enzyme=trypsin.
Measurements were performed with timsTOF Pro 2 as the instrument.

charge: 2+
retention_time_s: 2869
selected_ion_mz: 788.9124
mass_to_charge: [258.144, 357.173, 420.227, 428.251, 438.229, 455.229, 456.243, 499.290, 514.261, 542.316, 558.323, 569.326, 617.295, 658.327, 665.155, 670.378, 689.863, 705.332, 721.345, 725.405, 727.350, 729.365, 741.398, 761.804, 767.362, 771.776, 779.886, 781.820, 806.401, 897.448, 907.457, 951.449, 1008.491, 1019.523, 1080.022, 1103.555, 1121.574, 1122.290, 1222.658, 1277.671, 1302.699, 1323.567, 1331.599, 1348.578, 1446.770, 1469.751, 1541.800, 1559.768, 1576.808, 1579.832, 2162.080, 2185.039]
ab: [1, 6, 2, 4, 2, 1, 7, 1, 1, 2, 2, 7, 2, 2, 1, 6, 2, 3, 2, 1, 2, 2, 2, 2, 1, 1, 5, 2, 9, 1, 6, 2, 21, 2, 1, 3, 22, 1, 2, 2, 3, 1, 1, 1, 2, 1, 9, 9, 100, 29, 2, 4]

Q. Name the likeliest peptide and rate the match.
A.
#1 PTTGVITTTSSQLDR 0.99

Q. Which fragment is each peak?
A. [(1576.81, "p"), (1121.57, "y10"), (1008.49, "y9"), (806.40, "y7"), (569.33, "b6"), (456.24, "b5"), (907.46, "y8"), (357.17, "b4"), (670.38, "b7"), (428.25, "a5"), (1103.56, "y10-H2O"), (1277.67, "y12"), (689.86, "y13²⁺"), (438.23, "b5-H2O"), (258.14, "TGV internal"), (514.26, "y4-NH3")]